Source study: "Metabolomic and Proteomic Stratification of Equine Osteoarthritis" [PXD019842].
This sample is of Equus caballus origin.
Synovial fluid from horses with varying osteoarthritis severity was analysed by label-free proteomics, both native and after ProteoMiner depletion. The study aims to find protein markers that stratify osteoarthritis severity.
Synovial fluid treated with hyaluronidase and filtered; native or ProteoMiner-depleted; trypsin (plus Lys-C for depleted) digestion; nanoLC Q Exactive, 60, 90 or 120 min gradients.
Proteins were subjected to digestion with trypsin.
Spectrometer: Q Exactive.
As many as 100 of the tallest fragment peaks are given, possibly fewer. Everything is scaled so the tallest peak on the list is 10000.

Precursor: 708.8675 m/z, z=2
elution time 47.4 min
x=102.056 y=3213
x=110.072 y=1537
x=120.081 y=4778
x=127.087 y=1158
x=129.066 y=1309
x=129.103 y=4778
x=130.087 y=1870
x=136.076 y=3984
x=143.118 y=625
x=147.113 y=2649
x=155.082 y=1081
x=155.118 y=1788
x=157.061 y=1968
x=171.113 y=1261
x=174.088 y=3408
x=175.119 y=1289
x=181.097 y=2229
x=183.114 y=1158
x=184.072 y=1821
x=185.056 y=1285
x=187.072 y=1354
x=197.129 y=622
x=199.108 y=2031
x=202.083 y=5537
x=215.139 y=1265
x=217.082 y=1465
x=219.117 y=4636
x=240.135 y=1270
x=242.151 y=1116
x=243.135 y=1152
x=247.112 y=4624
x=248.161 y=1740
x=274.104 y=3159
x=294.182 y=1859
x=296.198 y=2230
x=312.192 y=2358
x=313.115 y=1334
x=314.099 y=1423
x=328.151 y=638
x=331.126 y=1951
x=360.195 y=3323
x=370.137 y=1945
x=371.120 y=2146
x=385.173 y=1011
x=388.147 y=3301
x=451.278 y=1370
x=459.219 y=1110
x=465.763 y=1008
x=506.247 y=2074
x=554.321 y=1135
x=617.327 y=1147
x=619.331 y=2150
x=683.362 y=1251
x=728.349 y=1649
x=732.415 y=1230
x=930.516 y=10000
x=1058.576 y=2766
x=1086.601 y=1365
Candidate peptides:
1) NSEGVPTILEETK: 99%
Molecular formula: C60H101N15O24
Monoisotopic mass: 1415.7144 Da
Bond coverage: 9 of 12
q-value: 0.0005
Protein: Protein diaphanous homolog 1 (DIAPH1, F6Y6I7)
Observed mass: 1415.720 Da
Annotation: 102.056 imm E, 129.103 y1-H2O, 130.087 y1-NH3, 147.113 y1, 174.088 a2, 184.072 b2-H2O, 185.056 b2-NH3, 202.083 b2, 248.161 y2, 274.104 SEG internal, 294.182 PTI-H2O internal, 312.192 PTI internal, 313.115 b3-H2O, 314.099 b3-NH3, 331.126 b3, 370.137 b4-H2O, 371.120 b4-NH3, 388.147 b4, 465.763 y8++, 506.247 y4, 554.321 PTILE internal, 619.331 y5, 683.362 PTILEE internal, 732.415 y6, 930.516 y8, 1086.601 y10